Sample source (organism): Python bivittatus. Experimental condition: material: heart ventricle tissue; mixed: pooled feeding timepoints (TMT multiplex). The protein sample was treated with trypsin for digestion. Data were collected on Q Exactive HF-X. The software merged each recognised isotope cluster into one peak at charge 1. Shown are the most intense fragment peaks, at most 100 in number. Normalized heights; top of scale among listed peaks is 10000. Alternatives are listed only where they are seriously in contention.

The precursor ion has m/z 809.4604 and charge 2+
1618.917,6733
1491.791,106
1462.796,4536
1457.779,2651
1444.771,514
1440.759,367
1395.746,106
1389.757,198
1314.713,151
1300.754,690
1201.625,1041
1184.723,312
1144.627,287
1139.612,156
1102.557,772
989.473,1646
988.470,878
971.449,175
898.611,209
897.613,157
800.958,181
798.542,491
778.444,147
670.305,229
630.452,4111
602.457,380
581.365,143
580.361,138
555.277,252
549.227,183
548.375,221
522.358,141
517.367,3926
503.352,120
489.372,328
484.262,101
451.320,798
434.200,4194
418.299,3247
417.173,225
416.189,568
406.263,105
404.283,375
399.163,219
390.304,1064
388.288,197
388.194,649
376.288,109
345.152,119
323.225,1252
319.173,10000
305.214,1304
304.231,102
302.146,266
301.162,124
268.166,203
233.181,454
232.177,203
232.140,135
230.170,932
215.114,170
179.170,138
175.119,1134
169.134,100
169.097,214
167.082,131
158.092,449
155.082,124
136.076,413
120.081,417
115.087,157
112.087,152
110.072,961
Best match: [TMTpro]-LVIPAVTADN[Deamidated]SGR
Certainty: high, 99%
Other candidates: none
PTMs: a TMTpro tag on the N-terminus and deamidation on N10
Molecular formula: C64[13C]7H121N17[15N]2O23
Monoisotopic mass: 1616.9058 Da
Cleavages seen: 10 of 12
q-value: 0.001
From protein: Titin (TTN, A0A9F5I8Y1)
Protein positions: 65-77
Order not shown by the fragments: P4-A5, T7-A8
Labelled peaks: 112.087 [immonium R-NH3], 158.092 [y1-NH3], 169.097 [PA internal], 175.119 [y1], 215.114 [y2-NH3], 232.140 [y2], 268.166 [PAV internal], 301.162 [y3-H2O], 302.146 [y3-NH3], 305.214 [intact tag], 319.173 [y3], 390.304 [a1], 416.189 [y4-H2O], 417.173 [y4-NH3], 418.299 [b1], 434.200 [y4], 489.372 [a2], 517.367 [b2], 549.227 [y5], 555.277 [PAVTAD internal], 602.457 [a3], 630.452 [b3], 798.542 [b5], 897.613 [b6], 971.449 [y10-NH3], 988.470 [y10], 1184.723 [b9]